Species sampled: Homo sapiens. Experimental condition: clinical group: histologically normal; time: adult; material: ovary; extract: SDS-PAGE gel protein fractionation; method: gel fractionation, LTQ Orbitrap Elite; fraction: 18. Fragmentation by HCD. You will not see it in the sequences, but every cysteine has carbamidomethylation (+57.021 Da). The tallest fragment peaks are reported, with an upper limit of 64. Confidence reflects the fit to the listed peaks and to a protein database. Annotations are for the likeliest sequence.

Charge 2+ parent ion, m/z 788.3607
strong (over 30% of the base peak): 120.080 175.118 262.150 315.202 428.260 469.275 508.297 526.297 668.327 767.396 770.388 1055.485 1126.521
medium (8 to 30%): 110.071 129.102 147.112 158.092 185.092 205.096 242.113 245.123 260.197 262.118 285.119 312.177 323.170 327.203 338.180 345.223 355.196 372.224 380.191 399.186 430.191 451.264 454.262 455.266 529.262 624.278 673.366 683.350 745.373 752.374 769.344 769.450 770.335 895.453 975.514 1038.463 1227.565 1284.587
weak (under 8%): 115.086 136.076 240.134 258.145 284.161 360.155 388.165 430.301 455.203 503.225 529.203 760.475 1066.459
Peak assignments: 175.12 = y1+ +R | 312.18 = y2+ +H | 508.30 = y4+ +PV | 668.33 = y5+ +C | 767.40 = y6+ +V | 895.45 = y7+ +Q | 1055.49 = y8+ +C | 1126.52 = y9+ +A | 1227.57 = y10+ +T | 1284.59 = y11+ +G | 205.10 = b2+ +FG | 158.09 = y1-NH3+ | 1038.46 = y8-NH3+ | 503.23 = b6-H2O+ | 388.17 = CQV internal | 110.07 = imm(H) | 120.08 = imm(F)
What it could be:
1. FGSGTACQVCPVHR | 99%
Molecular formula: C65H102N22O20S2 | Precursor error: -0.9 ppm | Bond coverage: 11 of 13 | Protein match: Branched-chain-amino-acid aminotransferase, mitochondrial (BCAT2, O15382) | Protein positions: 336-349 | Observed mass: 1574.707 Da